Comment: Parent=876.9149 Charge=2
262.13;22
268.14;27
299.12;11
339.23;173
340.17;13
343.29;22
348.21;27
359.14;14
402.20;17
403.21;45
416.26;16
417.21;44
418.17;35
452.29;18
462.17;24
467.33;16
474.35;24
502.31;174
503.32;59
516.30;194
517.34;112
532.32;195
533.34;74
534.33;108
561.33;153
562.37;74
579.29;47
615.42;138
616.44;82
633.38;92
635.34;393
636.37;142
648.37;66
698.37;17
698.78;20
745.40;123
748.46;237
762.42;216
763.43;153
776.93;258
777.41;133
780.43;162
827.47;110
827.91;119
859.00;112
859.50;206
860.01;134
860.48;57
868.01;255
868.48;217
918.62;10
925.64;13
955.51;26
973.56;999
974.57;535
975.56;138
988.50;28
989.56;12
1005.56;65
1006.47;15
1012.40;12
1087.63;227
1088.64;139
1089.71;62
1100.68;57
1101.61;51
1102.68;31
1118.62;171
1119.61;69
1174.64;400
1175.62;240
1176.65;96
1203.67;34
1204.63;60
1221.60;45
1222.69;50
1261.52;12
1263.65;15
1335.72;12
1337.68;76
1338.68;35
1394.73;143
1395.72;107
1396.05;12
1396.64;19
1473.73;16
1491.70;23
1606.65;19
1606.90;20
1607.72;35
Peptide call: VTGTGYSNPQLCGGGVDK
Confidence: near certain, 99%
Not ruled out: none in contention
Calculated monoisotopic mass: 1751.8148 Da
Error: +0.2 ppm
Matched intensity: 66%
Bond coverage: 12 of 17
Source protein: Carboxysome shell protein (BAE27_10680, A0A1E7YL28)
Protein positions: 461-478
Taxon: Acidithiobacillus caldus
Residues whose order the peaks leave open: G3-T4, P9-Q10, G15-V16, D17-K18
Assignments:
* 262.13 = y2
* 532.32 = y6
* 635.34 = y7
* 748.46 = y8
* 973.56 = y10
* 1087.63 = y11
* 1174.64 = y12
* 1337.68 = y13
* 1394.73 = y14
* 776.93 = y16++
* 827.47 = y17++
* 416.26 = b5
* 579.29 = b6
* 780.43 = b8
* 1005.56 = b10
* 1118.62 = b11
* 1221.60 = b12
* 1335.72 = b14
* 1491.70 = b16
* 343.29 = y3-H2O
* 955.51 = y10-H2O
* 561.33 = b6-H2O
* 648.37 = b7-H2O
* 762.42 = b8-H2O
* 988.50 = b10-NH3
* 1100.68 = b11-H2O
* 1203.67 = b12-H2O
* 1204.63 = b12-NH3
* 1473.73 = b16-H2O
* 859.50 = b9-H2O or y9-NH3
* 868.01 = precursor-H2O++
* 533.34 = y6 isotope
* 636.37 = y7 isotope
* 974.57 = y10 isotope
* 989.56 = b10-NH3 isotope
* 1006.47 = b10 isotope
* 1088.64 = y11 isotope
* 1119.61 = b11 isotope
* 1175.62 = y12 isotope
* 1338.68 = y13 isotope
* 1395.72 = y14 isotope

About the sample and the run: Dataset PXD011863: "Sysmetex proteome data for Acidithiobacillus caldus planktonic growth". Biological source: Acidithiobacillus caldus. Experimental condition: material: planktonic cells. The proteins had been digested by trypsin. The instrument in this experiment was LTQ Orbitrap Elite. Fragment tolerance: 0.5 m/z.